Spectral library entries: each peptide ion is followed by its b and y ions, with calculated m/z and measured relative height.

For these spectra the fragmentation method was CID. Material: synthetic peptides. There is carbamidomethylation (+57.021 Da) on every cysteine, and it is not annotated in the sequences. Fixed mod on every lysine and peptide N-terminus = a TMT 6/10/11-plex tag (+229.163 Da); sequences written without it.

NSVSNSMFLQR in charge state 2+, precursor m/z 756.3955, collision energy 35
* 303.178,0.05 (y2)
* 344.213,0.31 (b1)
* 416.262,0.12 (y3)
* 431.245,0.45 (b2)
* 530.314,0.36 (b3)
* 541.277,0.02 (y9^2+)
* 563.330,0.15 (y4)
* 617.346,0.21 (b4)
* 694.370,0.16 (y5)
* 731.389,0.27 (b5)
* 781.403,0.16 (y6)
* 818.421,0.36 (b6)
* 895.445,0.18 (y7)
* 949.461,0.57 (b7)
* 982.477,1.00 (y8)
* 1081.546,0.44 (y9)
* 1096.529,0.66 (b8)
* 1168.578,0.54 (y10)
* 1209.614,0.40 (b9)
* 1337.672,0.40 (b10)

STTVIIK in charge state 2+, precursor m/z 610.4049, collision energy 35
* 317.202,0.20 (b1)
* 376.276,1.00 (y1)
* 401.784,0.07 (y5^2+)
* 418.250,0.21 (b2)
* 452.307,0.09 (y6^2+)
* 489.360,0.96 (y2)
* 519.298,0.56 (b3)
* 618.366,0.50 (b4)
* 701.512,0.41 (y4)
* 731.450,0.74 (b5)
* 802.560,0.36 (y5)
* 844.534,0.49 (b6)
* 903.608,0.23 (y6)

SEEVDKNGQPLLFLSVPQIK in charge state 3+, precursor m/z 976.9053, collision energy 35
* 357.739,0.02 (y4^2+)
* 376.276,0.07 (y1)
* 446.245,0.02 (b2)
* 489.360,0.06 (y2)
* 575.287,0.03 (b3)
* 617.418,0.02 (y3)
* 630.845,0.03 (b7^2+)
* 659.356,0.03 (b8^2+)
* 674.356,0.01 (b4)
* 714.471,1.00 (y4)
* 723.385,0.41 (b9^2+)
* 771.912,0.05 (b10^2+)
* 789.383,0.16 (b5)
* 806.505,0.01 (y12^2+)
* 813.540,0.11 (y5)
* 828.454,0.33 (b11^2+)
* 884.996,0.32 (b12^2+)
* 900.572,0.22 (y6)
* 958.530,0.15 (b13^2+)
* 1013.656,0.11 (y7)
* 1015.072,0.30 (b14^2+)
* 1058.588,0.23 (b15^2+)
* 1070.667,0.08 (y15^2+)
* 1108.122,0.15 (b16^2+)
* 1128.180,0.01 (y16^2+)
* 1146.641,0.01 (b6)
* 1160.724,0.13 (y8)
* 1177.714,0.02 (y17^2+)
* 1260.684,0.02 (b7)
* 1273.808,0.04 (y9)
* 1277.220,0.03 (b19^2+)
* 1317.705,0.01 (b8)
* 1386.892,0.06 (y10)
* 1445.764,0.10 (b9)
* 1483.945,0.06 (y11)

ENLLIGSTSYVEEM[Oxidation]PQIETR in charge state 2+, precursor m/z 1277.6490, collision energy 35
* 473.256,0.08 (b2)
* 586.340,0.15 (b3)
* 699.424,0.23 (b4)
* 743.405,0.12 (y6)
* 812.508,0.19 (b5)
* 869.529,0.04 (b6)
* 956.561,0.08 (b7)
* 1019.483,0.04 (y8)
* 1148.525,0.04 (y9)
* 1247.594,1.00 (y10)
* 1406.773,0.04 (b11)
* 1535.815,0.08 (b12)
* 1664.858,0.04 (b13)
* 1742.790,0.08 (y15)

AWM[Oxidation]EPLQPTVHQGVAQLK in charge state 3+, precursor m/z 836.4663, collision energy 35
* 301.207,0.11 (b1)
* 344.731,0.11 (y4^2+)
* 376.276,0.44 (y1)
* 487.287,0.33 (b2)
* 489.360,0.44 (y2)
* 555.335,0.56 (y8^2+)
* 604.869,0.28 (y9^2+)
* 617.418,0.39 (y3)
* 634.322,0.11 (b3)
* 655.393,0.22 (y10^2+)
* 688.456,1.00 (y4)
* 703.919,0.83 (y11^2+)
* 763.365,0.72 (b4)
* 767.949,0.33 (y12^2+)
* 768.398,1.00 (b11^2+)
* 787.524,0.61 (y5)
* 824.491,0.83 (y13^2+)
* 844.545,0.94 (y6)
* 860.417,0.33 (b5)
* 873.017,0.33 (y14^2+)
* 910.472,0.94 (b14^2+)
* 937.539,0.11 (y15^2+)
* 945.990,0.56 (b15^2+)
* 972.604,0.83 (y7)
* 973.501,0.61 (b6)
* 1010.020,0.50 (b16^2+)
* 1011.056,0.17 (y16^2+)
* 1066.562,0.61 (b17^2+)
* 1101.560,0.89 (b7)
* 1104.096,0.17 (y17^2+)
* 1109.663,0.56 (y8)
* 1198.613,0.06 (b8)
* 1208.731,0.06 (y9)
* 1299.661,0.06 (b9)
* 1398.729,0.28 (b10)
* 1406.832,0.22 (y11)
* 1535.788,0.06 (b11)

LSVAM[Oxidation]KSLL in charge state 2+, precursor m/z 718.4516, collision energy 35
* 343.254,0.34 (b1)
* 430.286,0.22 (b2)
* 529.355,0.32 (b3)
* 547.328,0.01 (y8^2+)
* 552.846,0.23 (b6^2+)
* 596.362,0.56 (b7^2+)
* 600.392,0.21 (b4)
* 652.904,1.00 (b8^2+)
* 689.476,0.19 (y4)
* 747.427,0.06 (b5)
* 836.511,0.11 (y5)
* 907.548,0.24 (y6)
* 1006.617,0.10 (y7)
* 1093.649,0.33 (y8)

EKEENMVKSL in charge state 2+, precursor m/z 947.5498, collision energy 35
* 359.213,0.04 (b1)
* 544.803,0.01 (b5^2+)
* 576.392,0.20 (y3)
* 589.818,0.02 (y8^2+)
* 610.323,0.04 (b6^2+)
* 659.857,0.04 (b7^2+)
* 675.460,0.09 (y4)
* 716.471,0.09 (b2)
* 768.447,0.41 (y9^2+)
* 806.501,0.07 (y5)
* 838.486,1.00 (b8^2+)
* 845.513,0.16 (b3)
* 882.002,0.45 (b9^2+)
* 920.544,0.16 (y6)
* 974.556,0.12 (b4)
* 1049.586,0.11 (y7)
* 1088.599,0.10 (b5)
* 1178.629,0.07 (y8)
* 1219.639,0.13 (b6)
* 1318.708,0.22 (b7)
* 1535.887,0.04 (y9)

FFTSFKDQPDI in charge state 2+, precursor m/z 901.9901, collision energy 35
* 344.182,0.01 (y3)
* 377.239,0.05 (b1)
* 472.240,0.07 (y4)
* 524.307,0.04 (b2)
* 608.860,0.07 (b6^2+)
* 625.355,0.04 (b3)
* 666.374,1.00 (b7^2+)
* 712.387,0.02 (b4)
* 713.874,0.01 (y10^2+)
* 730.403,0.50 (b8^2+)
* 778.929,0.01 (b9^2+)
* 836.443,0.89 (b10^2+)
* 859.455,0.02 (b5)
* 944.525,0.02 (y6)
* 1091.593,0.02 (y7)
* 1178.625,0.04 (y8)
* 1279.673,0.03 (y9)
* 1331.740,0.08 (b7)
* 1426.742,0.04 (y10)
* 1459.799,0.02 (b8)

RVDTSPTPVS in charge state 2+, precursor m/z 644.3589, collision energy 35
* 205.118,0.01 (y2)
* 302.171,0.18 (y3)
* 386.271,0.03 (b1)
* 394.727,0.06 (b5^2+)
* 403.219,0.02 (y4)
* 443.253,0.02 (b6^2+)
* 485.340,0.05 (b2)
* 493.777,0.17 (b7^2+)
* 500.271,0.10 (y5)
* 542.303,0.13 (b8^2+)
* 587.304,0.06 (y6)
* 591.838,1.00 (b9^2+)
* 600.367,0.35 (b3)
* 688.351,0.04 (y7)
* 701.414,0.03 (b4)
* 788.446,0.09 (b5)
* 885.499,0.01 (b6)
* 986.547,0.39 (b7)